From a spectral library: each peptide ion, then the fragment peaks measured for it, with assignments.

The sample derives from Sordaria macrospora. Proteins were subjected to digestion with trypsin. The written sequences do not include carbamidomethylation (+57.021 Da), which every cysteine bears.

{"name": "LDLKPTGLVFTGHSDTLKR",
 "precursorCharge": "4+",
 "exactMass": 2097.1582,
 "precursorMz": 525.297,
 "m_z": [157.134, 175.119, 176.107, 183.113, 195.087, 201.123, 219.149, 221.128, 229.118, 238.118, 242.186, 247.144, 256.129, 268.165, 296.134, 303.213, 341.218, 369.213, 384.223, 415.210, 433.236, 468.284, 473.237, 497.309, 500.247, 508.271, 517.344, 543.961, 572.797, 581.803, 586.660, 610.383, 632.372, 662.696, 697.392, 707.400, 719.404, 725.419, 766.911, 806.430, 808.356, 810.466, 810.505, 815.440, 838.446, 838.502, 856.455, 857.435, 865.459, 878.445, 895.471, 913.479, 937.561, 954.463, 964.535, 996.522, 1014.534, 1143.584, 1161.594, 1242.654, 1260.654, 1430.778, 1628.869, 1739.943],
 "abundance": [45, 176, 49, 94, 61, 133, 70, 97, 96, 39, 52, 41, 55, 38, 41, 40, 76, 141, 40, 38, 51, 87, 56, 134, 45, 89, 176, 43, 41, 72, 42, 65, 137, 42, 43, 47, 482, 327, 63, 73, 40, 50, 57, 133, 80, 403, 386, 66, 37, 68, 71, 535, 88, 331, 96, 97, 703, 202, 999, 65, 366, 117, 472, 46],
 "assignment": ["", "y1", "", "", "internal-GH", "a2", "internal-VF-CO", "", "b2", "internal-PTG-H2O", "internal-LK", "internal-VF", "internal-PTG", "", "internal-TGH", "y2", "", "internal-PTGL", "internal-KPTG", "", "", "internal-PTGLV", "", "", "", "", "y4", "", "y10-NH3++", "", "", "", "y5", "", "", "b7-H2O", "y6", "b7", "", "y15-NH3++", "", "", "a8", "", "y7-H2O", "b8", "y7", "", "", "", "y8-H2O", "y8", "b9", "", "", "y9-H2O", "y9", "y10-H2O", "y10", "y11-H2O", "y11", "y13", "y15", "y16-NH3"]}
Assignment confidence: 0.99